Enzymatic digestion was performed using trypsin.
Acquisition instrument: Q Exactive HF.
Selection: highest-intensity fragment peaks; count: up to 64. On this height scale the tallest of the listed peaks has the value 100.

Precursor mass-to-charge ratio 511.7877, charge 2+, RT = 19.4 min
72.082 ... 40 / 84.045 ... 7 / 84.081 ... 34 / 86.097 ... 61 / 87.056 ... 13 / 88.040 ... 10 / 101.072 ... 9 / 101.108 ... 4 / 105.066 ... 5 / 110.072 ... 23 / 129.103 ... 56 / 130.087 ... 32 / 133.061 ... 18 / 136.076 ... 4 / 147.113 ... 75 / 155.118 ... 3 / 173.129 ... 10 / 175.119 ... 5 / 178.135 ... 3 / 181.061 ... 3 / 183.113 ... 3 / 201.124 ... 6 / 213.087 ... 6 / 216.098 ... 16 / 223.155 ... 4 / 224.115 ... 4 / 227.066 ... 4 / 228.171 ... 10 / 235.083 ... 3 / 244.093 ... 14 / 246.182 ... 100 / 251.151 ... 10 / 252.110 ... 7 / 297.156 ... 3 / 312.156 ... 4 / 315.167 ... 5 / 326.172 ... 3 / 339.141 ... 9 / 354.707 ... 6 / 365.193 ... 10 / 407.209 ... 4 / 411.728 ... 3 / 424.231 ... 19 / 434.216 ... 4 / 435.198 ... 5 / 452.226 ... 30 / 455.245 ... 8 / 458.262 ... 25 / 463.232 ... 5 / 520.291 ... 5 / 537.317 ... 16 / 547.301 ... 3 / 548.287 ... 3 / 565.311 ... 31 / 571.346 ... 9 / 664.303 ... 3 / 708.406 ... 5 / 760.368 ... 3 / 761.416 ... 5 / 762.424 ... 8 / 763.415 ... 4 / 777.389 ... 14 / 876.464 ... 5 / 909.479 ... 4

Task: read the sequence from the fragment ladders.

A precursor at m/z 511.7877 with charge 2+ means a neutral mass of 1021.561 Da.

We read the y series from the C-terminus, starting from water plus a proton (19.018):
y1 147.113: +128.095 = K
y2 246.182: +99.069 = V
y4 458.262: +212.080 = possibly D + P (order not shown)
y5 571.346: +113.084 = L/I
y6 708.406: +137.060 = H
y8 909.479: +201.073 = possibly N + S (order not shown)
Subtract the last y ion from the whole peptide (MH+): 113.09 = L/I

b series, N-terminal end first, starting from the mass of a proton (1.007):
b2 201.124: +200.117 = possibly L/I + S, or T + V (order not shown)
b3 315.167: +114.043 = N
b4 452.226: +137.059 = H
b5 565.311: +113.085 = L/I
b7 777.389: +212.078 = possibly D + P (order not shown)
b8 876.464: +99.075 = V
Step from the final b ion to the whole peptide (MH+ - H2O): 128.09 = K

Joining the ladders at b 201.124 and y 909.479: 87.03 = S

Reading, N- to C-terminus: LSNHL<212.078>VK (unresolved stretches are given as masses). I and L are not distinguished.

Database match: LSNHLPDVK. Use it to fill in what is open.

PD accounts for the 212.078 gap (calc. 212.080).
The peptide's calculated mass is 1021.556 Da.

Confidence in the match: confident, 99%
Ion assignments:
y2 246.182
y1 147.113
L/I immonium 86.097
y1-H2O 129.103
V immonium 72.082
K-NH3 immonium 84.081
y1-NH3 130.087
b5 565.311
b4 452.226
y4 458.262
H immonium 110.072
a4 424.231
a5 537.317
b7 777.389
N immonium 87.056
NHL internal 365.193
y2-H2O 228.171
a2 173.129
HL internal 251.151
D immonium 88.040
y5 571.346
SNH internal 339.141
y8^2+ 455.245
NH internal 252.110
PD internal 213.087
b2 201.124
y6^2+ 354.707
y6 708.406
b4-NH3 435.198
b8 876.464
b3 315.167
HLPD internal 463.232
y8 909.479
b4-H2O 434.216
NH-CO internal 224.115
K immonium 101.108
PDV internal 312.156
HL-CO internal 223.155
b5-H2O 547.301
y7^2+ 411.728
b5-NH3 548.287
b2-H2O 183.113
b7-NH3 760.368
b3-H2O 297.156
LPD internal 326.172